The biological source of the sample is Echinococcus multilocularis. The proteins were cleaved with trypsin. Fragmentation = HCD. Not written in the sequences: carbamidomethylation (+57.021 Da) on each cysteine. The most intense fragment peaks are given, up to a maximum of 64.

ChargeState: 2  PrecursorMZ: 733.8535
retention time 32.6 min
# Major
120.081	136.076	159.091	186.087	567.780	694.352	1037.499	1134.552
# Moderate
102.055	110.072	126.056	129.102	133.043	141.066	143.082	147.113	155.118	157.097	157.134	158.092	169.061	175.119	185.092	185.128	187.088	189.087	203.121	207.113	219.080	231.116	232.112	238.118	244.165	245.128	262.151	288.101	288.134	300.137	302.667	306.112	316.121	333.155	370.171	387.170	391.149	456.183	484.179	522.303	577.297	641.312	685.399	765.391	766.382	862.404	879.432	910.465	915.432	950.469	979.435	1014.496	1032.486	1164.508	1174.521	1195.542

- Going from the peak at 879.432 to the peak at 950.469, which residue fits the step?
  The match is alanine (A): gap 71.037, residue mass 71.037.

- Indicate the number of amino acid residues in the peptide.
  14 residues long.

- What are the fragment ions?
  120.081 → immonium F
157.097 → PS-CO internal
158.092 → a2
169.061 → b2-NH3
175.119 → y1
185.092 → PS internal
186.087 → b2
245.128 → y2-NH3
262.151 → y2
333.155 → b3
370.171 → PSAN internal
522.303 → y4
567.780 → y11(2+)
641.312 → y12(2+)
694.352 → y6
765.391 → y7
862.404 → y8-NH3
879.432 → y8
950.469 → y9
1037.499 → y10
1134.552 → y11

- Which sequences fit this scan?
  ANFPSANAGDFLSR (confidence 99%)

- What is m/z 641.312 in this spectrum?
  Ion y12(2+) is the peak at m/z 641.312: the last 12 residues (FPSANAGDFLSR), charge 2+.